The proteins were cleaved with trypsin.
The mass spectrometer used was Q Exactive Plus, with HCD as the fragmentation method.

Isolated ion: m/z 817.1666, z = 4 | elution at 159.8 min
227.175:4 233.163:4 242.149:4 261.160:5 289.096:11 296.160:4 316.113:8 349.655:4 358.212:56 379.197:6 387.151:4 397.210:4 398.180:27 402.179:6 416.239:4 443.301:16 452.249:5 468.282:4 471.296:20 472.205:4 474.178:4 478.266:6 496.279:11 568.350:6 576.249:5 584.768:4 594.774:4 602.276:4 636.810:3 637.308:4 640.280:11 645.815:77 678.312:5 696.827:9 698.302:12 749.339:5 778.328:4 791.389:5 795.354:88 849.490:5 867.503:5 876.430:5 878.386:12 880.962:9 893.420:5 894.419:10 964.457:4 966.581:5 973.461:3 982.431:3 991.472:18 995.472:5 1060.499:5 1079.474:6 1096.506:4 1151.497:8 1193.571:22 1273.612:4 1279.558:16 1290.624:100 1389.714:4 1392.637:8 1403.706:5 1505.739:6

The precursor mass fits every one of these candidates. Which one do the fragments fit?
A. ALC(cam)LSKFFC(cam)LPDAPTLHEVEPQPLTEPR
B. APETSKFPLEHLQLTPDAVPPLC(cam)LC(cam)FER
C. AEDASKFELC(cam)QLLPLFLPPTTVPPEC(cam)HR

C, which is AEDASKFELC(cam)QLLPLFLPPTTVPPEC(cam)HR.

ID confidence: very high, 99%
Labelled peaks:
int. LL: 227.175
int. LF-CO: 233.163
int. QL: 242.149
int. LF: 261.160
int. C(cam)Q: 289.096
int. PPT: 296.160
b3: 316.113
y5 2+: 349.655
int. PLF: 358.212
b4: 387.151
int. PPTT: 397.210
y6 2+: 398.180
int. LC(cam)Q: 402.179
int. LPLF: 471.296
y3: 472.205
b5: 474.178
int. PLFLP: 568.350
b10 2+: 576.249
b6: 602.276
y11-H2O 2+: 636.810
y11-NH3 2+: 637.308
b11 2+: 640.280
y11 2+: 645.815
b12 2+: 696.827
y5: 698.302
b7: 749.339
y6-NH3: 778.328
y6: 795.354
b8: 878.386
y15 2+: 880.962
y7: 894.419
b9-H2O: 973.461
b9: 991.472
y8: 995.472
y9-NH3: 1079.474
y9: 1096.506
b10: 1151.497
y10: 1193.571
y11-NH3: 1273.612
b11: 1279.558
y11: 1290.624
b12: 1392.637
y12: 1403.706
b13: 1505.739